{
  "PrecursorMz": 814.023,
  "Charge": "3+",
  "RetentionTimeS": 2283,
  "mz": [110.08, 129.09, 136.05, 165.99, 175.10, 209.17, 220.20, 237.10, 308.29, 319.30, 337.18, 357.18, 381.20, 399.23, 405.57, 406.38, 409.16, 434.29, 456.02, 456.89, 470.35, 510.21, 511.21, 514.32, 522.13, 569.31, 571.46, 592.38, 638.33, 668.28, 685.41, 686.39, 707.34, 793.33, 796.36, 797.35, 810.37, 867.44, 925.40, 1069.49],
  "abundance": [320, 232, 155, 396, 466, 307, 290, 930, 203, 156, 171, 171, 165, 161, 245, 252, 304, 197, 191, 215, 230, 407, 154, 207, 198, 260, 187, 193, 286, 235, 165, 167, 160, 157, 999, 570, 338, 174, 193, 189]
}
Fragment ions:
mz,ion
110.08,imm H
136.05,imm Y
175.10,y1
209.17,a2
237.10,b2
357.18,y10(3+)
409.16,y3
510.21,y4
511.21,y4 isotope
514.32,b8(2+)
592.38,y11(2+)
638.33,y5
686.39,b11(2+)
707.34,y13(2+)
793.33,b6
810.37,y7
925.40,y8
1069.49,y10
Possible peptides:
  VHAQH(+57.02)YFSDDNGSDGDKTYAR: 0.70

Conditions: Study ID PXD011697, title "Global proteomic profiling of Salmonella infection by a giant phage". Species sampled: Salmonella phage SPN3US. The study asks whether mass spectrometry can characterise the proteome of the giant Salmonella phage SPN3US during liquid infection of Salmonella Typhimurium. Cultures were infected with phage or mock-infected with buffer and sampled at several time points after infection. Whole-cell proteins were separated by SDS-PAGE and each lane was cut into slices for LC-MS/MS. Protein cleavage by trypsin. For these measurements the instrument was Orbitrap Fusion Lumos. MS2 resolution: low (0.5 m/z tolerance).